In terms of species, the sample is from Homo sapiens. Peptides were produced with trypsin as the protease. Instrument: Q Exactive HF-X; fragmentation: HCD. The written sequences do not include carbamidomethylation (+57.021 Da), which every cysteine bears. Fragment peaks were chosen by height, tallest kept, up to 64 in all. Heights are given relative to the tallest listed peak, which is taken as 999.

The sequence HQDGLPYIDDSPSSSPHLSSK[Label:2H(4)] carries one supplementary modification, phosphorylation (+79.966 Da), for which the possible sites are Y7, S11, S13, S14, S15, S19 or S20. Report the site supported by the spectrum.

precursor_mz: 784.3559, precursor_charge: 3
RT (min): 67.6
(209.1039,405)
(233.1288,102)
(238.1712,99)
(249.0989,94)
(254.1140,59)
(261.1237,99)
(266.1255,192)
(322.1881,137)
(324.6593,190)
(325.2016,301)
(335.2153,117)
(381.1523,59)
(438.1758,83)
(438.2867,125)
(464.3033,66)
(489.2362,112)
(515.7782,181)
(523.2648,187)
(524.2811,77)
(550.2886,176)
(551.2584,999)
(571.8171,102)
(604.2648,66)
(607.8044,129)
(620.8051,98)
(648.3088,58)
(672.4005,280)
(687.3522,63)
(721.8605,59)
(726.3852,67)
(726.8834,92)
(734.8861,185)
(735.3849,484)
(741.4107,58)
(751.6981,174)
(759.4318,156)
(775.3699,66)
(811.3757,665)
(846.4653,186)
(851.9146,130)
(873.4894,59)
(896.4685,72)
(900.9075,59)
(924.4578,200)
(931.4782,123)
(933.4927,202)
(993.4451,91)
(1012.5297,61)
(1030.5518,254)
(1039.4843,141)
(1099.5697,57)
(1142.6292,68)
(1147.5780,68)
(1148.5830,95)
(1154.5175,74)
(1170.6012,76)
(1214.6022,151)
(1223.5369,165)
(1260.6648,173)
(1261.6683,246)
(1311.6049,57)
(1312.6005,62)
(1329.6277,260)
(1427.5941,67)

The answer is S11, corresponding to HQDGLPYIDDS[Phospho]PSSSPHLSSK[Label:2H(4)]. It is S11, and not S13, that fits y10^2 at 515.7782, y9 at 933.4927 and y10 at 1030.5518. The signal assigned to y8 at 846.4653, y9 at 933.4927 and y10 at 1030.5518 is compatible with S11 and not with S14. Judged by b7 at 811.3757, b8 at 924.4578 and b9 at 1039.4843, the fit is to S11 and not to Y7.

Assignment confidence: confident
Identified fragments: 238.1712 y2, 325.2016 y3, 438.2867 y4, 672.4005 y6, 759.4318 y7, 846.4653 y8, 933.4927 y9, 1030.5518 y10, 515.7782 y10^2, 1427.5941 y13, 900.9075 y16^2, 266.1255 b2, 381.1523 b3, 438.1758 b4, 551.2584 b5, 648.3088 b6, 324.6593 b6^2, 811.3757 b7, 924.4578 b8, 1039.4843 b9, 1154.5175 b10, 741.4107 y7-H2O, 1012.5297 y10-H2O, 1099.5697 y11-H3PO4, 550.2886 y11-H3PO4^2, 1214.6022 y12-H3PO4, 607.8044 y12-H3PO4^2, 1329.6277 y13-H3PO4, 721.8605 y14-H3PO4^2, 851.9146 y16-H3PO4^2, 249.0989 b2-NH3, 1223.5369 b11-H3PO4, 523.2648 a5, 896.4685 a8, 751.6981 precursor-H3PO4^3, 233.1288 internal PY-CO, 261.1237 internal PY, 489.2362 internal PYID, 604.2648 internal PYIDD